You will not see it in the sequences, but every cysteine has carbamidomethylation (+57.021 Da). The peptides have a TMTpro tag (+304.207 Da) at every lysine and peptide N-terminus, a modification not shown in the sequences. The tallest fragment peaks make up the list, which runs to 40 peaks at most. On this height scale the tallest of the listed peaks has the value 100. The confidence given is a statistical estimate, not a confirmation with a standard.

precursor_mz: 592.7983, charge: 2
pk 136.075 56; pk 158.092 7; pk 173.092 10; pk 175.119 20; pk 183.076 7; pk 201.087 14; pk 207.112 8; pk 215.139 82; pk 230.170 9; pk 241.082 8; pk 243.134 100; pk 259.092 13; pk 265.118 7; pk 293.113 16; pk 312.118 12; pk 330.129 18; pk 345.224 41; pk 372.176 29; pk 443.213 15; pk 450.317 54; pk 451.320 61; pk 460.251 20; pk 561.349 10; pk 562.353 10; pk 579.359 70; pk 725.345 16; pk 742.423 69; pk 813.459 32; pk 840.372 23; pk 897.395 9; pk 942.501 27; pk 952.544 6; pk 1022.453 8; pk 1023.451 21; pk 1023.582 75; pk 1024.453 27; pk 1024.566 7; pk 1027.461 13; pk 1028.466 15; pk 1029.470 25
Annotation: 158.09 [y1-NH3] | 175.12 [y1] | 345.22 [y3] | 460.25 [y4] | 725.35 [b4] | 840.37 [b5] | 897.40 [b6]
Matches:
1. M[Oxidation]SADDGIR [45%]
2. MSSDDGIR [30%]
Precursor neutral mass: 1183.582 Da

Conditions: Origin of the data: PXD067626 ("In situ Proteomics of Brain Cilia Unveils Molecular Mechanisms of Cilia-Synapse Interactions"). Source organism: Mus musculus. Conditions of this sample: extract: streptavidin-enriched biotinylated proteins; fraction: fraction 1. Digest: trypsin. Fragmentation by HCD.